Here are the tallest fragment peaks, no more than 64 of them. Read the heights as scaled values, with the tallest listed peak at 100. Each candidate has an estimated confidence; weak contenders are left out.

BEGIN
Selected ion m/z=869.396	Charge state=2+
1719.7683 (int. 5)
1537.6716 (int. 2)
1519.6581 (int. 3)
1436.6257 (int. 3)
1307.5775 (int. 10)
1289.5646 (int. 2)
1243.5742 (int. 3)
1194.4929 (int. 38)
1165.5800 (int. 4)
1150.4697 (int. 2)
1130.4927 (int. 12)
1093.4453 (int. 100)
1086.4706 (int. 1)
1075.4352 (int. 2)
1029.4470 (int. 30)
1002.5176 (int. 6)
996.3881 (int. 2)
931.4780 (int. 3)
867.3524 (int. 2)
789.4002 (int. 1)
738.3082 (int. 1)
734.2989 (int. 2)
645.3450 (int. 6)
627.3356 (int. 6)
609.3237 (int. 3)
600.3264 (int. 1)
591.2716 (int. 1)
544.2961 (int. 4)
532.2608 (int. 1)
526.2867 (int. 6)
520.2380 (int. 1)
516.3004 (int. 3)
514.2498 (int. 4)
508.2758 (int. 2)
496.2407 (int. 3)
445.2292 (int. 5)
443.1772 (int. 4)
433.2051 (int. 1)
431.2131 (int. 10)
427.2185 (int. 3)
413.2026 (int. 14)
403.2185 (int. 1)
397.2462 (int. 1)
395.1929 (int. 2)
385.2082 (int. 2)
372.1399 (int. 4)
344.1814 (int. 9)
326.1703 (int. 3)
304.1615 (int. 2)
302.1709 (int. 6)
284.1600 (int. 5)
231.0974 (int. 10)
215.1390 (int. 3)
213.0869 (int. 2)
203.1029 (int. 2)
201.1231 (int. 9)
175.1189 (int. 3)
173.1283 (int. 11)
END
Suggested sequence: SITELTPEEM[Oxidation]ASEER - 99%
Molecular formula: C70H116N18O31S
Calculated monoisotopic mass: 1736.7775 Da
Intensity explained: 86%
Backbone bonds with an ion: 13 of 14
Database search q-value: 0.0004
Measured neutral mass: 1736.777 Da
Order not fixed by the main ion series: S1-I2
What each peak is: a2 = 173.1283, y1 = 175.1189, b2 = 201.1231, internal TE-CO = 203.1029, internal TE-H2O = 213.0869, internal IT = 215.1390, internal TE = 231.0974, b3-H2O = 284.1600, b3 = 302.1709, y2 = 304.1615, internal ITE-H2O = 326.1703, internal ITE = 344.1814, a4 = 403.2185, b4-H2O = 413.2026, b4 = 431.2131, y3 = 433.2051, internal TELT = 445.2292, a5 = 516.3004, y4 = 520.2380, b5-H2O = 526.2867, b5 = 544.2961, y5 = 591.2716, b6-H2O = 627.3356, b6 = 645.3450, y6 = 738.3082, y7 = 867.3524, y8 = 996.3881, y9-CH4SO = 1029.4470, y9-H2O = 1075.4352, y9 = 1093.4453, y10-CH4SO = 1130.4927, y10 = 1194.4929, y11-CH4SO = 1243.5742, y11-H2O = 1289.5646, y11 = 1307.5775, y12 = 1436.6257, y13-H2O = 1519.6581, y13 = 1537.6716

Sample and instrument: This sample is of Nicotiana benthamiana origin. Experimental condition: material: leaf nuclear fractions and isolated Cajal bodies; extract: fluorescence-activated sorted nuclei and particles, crosslink reversed; method: label-free, Orbitrap Exploris 480, top20 HCD; pooled peak list. Digested with trypsin. Peaks come from MaxQuant's processed lists, in which most multiply charged fragments are given as 1+.